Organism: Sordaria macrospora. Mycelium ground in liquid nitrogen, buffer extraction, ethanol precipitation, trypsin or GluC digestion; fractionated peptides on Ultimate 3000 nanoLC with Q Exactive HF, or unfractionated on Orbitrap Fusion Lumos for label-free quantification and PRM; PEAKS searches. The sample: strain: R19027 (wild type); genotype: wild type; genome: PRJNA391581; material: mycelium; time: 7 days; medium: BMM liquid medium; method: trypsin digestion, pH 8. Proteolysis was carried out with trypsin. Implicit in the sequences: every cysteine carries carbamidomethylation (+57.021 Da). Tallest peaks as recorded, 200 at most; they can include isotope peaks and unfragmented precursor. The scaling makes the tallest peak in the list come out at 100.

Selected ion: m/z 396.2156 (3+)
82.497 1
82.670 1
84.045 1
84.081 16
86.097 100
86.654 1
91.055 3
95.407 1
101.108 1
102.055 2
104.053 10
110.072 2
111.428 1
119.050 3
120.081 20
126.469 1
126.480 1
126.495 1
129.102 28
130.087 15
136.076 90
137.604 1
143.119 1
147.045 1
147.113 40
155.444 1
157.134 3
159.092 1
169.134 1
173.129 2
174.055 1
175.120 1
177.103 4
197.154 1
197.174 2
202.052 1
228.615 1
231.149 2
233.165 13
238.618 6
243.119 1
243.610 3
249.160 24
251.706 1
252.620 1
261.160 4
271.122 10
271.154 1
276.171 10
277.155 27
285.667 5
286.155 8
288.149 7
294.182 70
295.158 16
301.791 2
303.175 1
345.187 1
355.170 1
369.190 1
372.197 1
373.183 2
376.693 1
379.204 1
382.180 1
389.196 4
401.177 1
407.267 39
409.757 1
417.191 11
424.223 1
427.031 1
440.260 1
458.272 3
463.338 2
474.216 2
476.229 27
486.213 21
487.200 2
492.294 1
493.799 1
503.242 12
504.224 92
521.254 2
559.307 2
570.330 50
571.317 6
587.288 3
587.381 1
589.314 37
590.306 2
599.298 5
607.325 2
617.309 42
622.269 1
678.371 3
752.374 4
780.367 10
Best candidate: MRESIYLFK, 0.99
Modifications: none; Error: +2.8 ppm; Intensity explained: 84%; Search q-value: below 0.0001; Source protein: Uncharacterized protein (SMACR_02575, A0A8S8ZX49); Position in protein: 100-108; Taxon: Sordaria macrospora; Observed mass: 1185.625 Da; Order not fixed by the main ion series: M1-R2
Peak assignments: Imm-E-H2O (84.05) | Imm-K-NH3 (84.08) | Imm-L/I (86.10) | Imm-K (101.11) | Imm-E (102.06) | Imm-M (104.05) | Imm-F (120.08) | y1-H2O (129.10) | y1-NH3 (130.09) | Imm-Y (136.08) | y1 (147.11) | internal-LF-CO (233.17) | b4-H2O²⁺ (243.61) | internal-LF (261.16) | b2-NH3 (271.12) | y2-H2O (276.17) | y2-NH3 (277.16) | y4²⁺ (285.67) | b2 (288.15) | y2 (294.18) | internal-RES-H2O (355.17) | internal-RES (373.18) | b6-NH3²⁺ (382.18) | a3 (389.20) | y3 (407.27) | b3 (417.19) | internal-YLF (424.22) | a4 (476.23) | b4-H2O (486.21) | b4-NH3 (487.20) | b4 (504.22) | y4 (570.33) | a5 (589.31) | b5-H2O (599.30) | b5 (617.31) | a6 (752.37) | b6 (780.37)